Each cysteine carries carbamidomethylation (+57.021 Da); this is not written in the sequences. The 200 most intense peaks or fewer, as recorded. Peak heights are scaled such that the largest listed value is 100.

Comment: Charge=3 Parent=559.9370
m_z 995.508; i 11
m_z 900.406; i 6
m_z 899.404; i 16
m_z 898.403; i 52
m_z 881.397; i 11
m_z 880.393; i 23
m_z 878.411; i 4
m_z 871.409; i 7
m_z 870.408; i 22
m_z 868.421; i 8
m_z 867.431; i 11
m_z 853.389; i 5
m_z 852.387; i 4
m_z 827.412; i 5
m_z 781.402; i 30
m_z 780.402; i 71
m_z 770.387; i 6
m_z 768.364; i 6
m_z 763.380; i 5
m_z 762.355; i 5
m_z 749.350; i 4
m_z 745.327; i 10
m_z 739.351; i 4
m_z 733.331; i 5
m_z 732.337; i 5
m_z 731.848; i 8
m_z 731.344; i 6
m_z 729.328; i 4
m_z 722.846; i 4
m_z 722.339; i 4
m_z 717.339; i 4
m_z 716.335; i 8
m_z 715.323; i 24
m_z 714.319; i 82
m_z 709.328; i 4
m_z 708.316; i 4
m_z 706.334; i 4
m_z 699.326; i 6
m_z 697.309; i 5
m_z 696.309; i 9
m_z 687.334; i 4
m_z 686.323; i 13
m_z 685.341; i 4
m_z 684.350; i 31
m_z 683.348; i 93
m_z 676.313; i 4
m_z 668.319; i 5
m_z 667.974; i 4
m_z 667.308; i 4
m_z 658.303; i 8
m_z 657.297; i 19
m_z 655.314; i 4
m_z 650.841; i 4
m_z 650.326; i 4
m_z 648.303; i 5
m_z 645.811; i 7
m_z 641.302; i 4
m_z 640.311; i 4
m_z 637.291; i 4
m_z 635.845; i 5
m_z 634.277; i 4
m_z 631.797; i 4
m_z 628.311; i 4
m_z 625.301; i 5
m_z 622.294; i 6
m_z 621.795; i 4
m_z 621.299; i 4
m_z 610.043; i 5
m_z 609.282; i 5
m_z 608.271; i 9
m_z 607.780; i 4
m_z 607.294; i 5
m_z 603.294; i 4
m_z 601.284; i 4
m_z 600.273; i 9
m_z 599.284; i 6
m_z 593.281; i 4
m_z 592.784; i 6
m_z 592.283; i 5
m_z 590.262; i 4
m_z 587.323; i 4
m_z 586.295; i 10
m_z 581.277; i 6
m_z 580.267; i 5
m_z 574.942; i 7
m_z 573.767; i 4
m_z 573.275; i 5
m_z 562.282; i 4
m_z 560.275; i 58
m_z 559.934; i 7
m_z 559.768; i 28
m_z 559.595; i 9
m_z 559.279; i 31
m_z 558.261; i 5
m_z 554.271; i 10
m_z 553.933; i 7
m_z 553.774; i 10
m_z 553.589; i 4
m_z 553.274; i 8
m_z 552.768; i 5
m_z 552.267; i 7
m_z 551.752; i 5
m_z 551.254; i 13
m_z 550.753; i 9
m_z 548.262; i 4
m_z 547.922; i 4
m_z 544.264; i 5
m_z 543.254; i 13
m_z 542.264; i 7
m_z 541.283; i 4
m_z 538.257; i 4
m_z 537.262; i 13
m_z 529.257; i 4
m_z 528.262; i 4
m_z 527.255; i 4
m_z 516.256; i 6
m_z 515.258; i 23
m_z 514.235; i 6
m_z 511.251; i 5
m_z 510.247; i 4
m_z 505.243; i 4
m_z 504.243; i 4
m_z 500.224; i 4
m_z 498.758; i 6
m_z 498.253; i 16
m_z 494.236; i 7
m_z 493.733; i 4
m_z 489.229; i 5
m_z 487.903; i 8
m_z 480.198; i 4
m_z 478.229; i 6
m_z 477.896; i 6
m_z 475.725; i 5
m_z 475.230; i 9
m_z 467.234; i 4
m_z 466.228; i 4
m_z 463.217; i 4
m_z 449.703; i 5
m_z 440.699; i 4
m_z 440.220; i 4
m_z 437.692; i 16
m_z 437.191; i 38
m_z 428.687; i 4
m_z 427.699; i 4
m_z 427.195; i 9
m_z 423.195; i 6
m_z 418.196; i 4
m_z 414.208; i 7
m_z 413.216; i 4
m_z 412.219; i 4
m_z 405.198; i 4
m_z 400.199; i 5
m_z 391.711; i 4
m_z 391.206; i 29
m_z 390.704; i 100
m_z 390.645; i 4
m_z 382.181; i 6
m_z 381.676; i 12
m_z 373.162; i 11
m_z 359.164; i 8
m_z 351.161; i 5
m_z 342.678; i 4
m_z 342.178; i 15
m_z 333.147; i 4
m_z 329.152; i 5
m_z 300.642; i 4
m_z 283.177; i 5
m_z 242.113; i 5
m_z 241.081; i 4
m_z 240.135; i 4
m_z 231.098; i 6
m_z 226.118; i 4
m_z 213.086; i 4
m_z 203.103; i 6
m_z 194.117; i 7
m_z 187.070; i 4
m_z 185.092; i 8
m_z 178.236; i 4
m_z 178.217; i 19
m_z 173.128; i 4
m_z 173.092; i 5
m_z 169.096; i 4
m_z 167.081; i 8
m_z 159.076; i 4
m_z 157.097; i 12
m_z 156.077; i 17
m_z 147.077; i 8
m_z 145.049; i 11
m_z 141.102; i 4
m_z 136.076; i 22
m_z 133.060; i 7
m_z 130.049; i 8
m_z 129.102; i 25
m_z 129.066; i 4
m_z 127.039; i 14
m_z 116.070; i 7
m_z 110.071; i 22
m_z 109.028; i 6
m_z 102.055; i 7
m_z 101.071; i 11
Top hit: RDAAEGGGPSPPAPRQD
Match probability: 0.99
Elemental formula: C68H108N24O26; Mass error: +1.5 ppm; Backbone bonds with an ion: 11 of 16; Observed mass: 1676.789 Da
Labelled peaks: 101.071 Imm-Q, 102.055 Imm-E, 141.102 int PA-28, 157.097 int PS-28, 159.076 int DA-28, 167.081 int PS-18, 169.096 int PA, 185.092 int PS, 187.070 int DA, 242.113 int GPS, 300.642 b6^2, 329.152 b7^2, 342.178 y6^2, 342.678 y6^2 13C, 390.704 y7^2, 391.206 y7^2 13C, 391.711 y7^2 13C2, 400.199 y3-18, 414.208 b4, 440.699 b10-18^2, 449.703 b10^2, 489.229 b11-18^2, 515.258 y4, 516.256 y4 13C, 543.254 b5, 553.933 prec-18^3, 554.271 prec-18^3 13C, 559.934 prec^3, 573.275 b13-18^2, 573.767 b13-17^2, 586.295 y5, 600.273 b6, 621.795 b14-18^2, 622.294 b14-17^2, 657.297 b7, 658.303 b7 13C, 668.319 y14^2, 683.348 y6, 684.350 y6 13C, 686.323 a8, 696.309 b8-18, 697.309 b8-18 13C, 714.319 b8, 715.323 b8 13C, 763.380 y7-17, 780.402 y7, 781.402 y7 13C, 867.431 y8, 870.408 a10, 871.409 a10 13C, 880.393 b10-18, 881.397 b10-18 13C, 898.403 b10, 899.404 b10 13C, 900.406 b10 13C2

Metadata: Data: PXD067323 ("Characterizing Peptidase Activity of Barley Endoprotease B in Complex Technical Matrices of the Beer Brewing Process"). The study's record names Hordeum vulgare subsp. vulgare and Komagataella phaffii. The peptides were analyzed without enzymatic digestion. The instrument in this experiment was Orbitrap Fusion Lumos; ions were fragmented by HCD.